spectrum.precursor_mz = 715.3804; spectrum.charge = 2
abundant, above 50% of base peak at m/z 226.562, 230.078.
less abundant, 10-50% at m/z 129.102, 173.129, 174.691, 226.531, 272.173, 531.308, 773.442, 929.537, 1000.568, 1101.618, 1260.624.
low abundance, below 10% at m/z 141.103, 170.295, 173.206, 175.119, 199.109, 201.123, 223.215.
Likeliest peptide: DNVTAGVLEPTVSK (0.90)
Chemical formula: C61H104N16O23
Calculated mass: 1428.7460 Da
Precursor mass error: +0.2 ppm
Explained intensity: 44%
Bond coverage: 5 of 13
Source protein: T-complex protein 1 subunit alpha (FOMPIDRAFT_1021074, S8ELA9)
Location: 505-518
Neutral mass: 1428.746 Da
Peak assignments:
230.078 b_2
1101.618 y_11
173.129 int VT-CO
929.537 y_9
773.442 y_7
129.102 y_1-H2O
1000.568 y_10
199.109 int PT
201.123 int VT

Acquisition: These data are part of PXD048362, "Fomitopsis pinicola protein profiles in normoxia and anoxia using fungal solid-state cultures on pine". The sample under study is from Fomitopsis pinicola. The protein sample was treated with trypsin for digestion. Mass spectrometer used: Orbitrap Exploris 480.